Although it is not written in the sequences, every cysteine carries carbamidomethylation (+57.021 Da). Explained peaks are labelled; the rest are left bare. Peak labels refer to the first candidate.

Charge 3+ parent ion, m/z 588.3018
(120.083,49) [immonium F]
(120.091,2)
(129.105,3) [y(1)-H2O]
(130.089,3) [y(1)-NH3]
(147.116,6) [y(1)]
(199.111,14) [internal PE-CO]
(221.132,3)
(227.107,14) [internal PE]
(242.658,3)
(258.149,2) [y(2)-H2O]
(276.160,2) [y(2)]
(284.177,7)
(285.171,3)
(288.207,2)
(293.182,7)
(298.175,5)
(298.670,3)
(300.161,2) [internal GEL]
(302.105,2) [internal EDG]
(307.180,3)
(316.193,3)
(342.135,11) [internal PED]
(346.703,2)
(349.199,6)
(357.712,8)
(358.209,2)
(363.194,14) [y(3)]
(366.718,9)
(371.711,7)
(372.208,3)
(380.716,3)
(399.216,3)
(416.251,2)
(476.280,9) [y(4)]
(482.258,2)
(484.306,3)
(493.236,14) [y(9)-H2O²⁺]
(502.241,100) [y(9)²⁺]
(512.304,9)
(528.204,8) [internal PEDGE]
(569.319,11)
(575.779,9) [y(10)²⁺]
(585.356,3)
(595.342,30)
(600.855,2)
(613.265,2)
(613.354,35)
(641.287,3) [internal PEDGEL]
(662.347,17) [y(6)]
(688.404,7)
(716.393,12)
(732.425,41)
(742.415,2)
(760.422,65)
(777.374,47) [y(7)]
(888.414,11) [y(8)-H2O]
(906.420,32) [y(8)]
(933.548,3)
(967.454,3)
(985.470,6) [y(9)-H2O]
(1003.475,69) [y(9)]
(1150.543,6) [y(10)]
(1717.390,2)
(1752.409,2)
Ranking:
1. KRNLTFPEDGELSEK: very high, 99%
PTMs: none; Chemical formula: C76H123N21O27; Theoretical neutral mass: 1761.8897 Da; Precursor error: -3.5 ppm; Intensity explained: 59%; From protein: Leucine-rich repeat-containing protein 46 (LRRC46, Q96FV0); Protein positions: 24-38; Protein's organism: Homo sapiens; Precursor neutral mass: 1761.884 Da

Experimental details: Sample organism: Homo sapiens. Fragmentation type: HCD.